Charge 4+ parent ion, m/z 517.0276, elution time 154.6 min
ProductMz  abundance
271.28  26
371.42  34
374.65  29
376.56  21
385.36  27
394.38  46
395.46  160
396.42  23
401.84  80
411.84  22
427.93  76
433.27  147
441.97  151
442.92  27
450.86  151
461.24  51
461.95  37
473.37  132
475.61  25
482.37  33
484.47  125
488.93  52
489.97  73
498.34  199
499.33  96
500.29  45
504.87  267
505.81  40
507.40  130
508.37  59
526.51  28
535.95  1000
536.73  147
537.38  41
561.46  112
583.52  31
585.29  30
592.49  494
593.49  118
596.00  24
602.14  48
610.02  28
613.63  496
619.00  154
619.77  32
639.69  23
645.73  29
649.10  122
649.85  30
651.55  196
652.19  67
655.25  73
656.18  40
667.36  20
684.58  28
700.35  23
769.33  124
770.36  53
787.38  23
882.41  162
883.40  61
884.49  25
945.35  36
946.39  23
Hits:
- LNFHDAALLGLLSDHAVMK, probability 99%
Chemical formula: C93H149N25O26S | Theoretical neutral mass: 2064.0826 Da | Mass error: -0.6 ppm | Matched intensity: 55% | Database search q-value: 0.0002
Fragment annotation: 395.46 [y11³⁺], 441.97 [b8²⁺], 450.86 [y8²⁺ or y13-H2O³⁺], 498.34 [b9²⁺ or y9-H2O²⁺], 507.40 [y9²⁺], 535.95 [y10²⁺], 585.29 [y5], 592.49 [y11²⁺], 613.63 [y17³⁺], 649.10 [y12²⁺], 651.55 [y18³⁺], 684.58 [y13²⁺], 700.35 [y6], 769.33 [b7], 787.38 [y7], 882.41 [b8]

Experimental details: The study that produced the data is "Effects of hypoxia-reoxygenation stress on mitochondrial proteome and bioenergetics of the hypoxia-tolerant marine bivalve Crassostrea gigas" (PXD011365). The sample was sourced from Magallana gigas. Conditions of this sample: material: gill mitochondria; extract: phosphoprotein-enriched mitochondrial proteins. Protease used: trypsin. Precursors were fragmented using CID. Fragment tolerance: 0.5 m/z.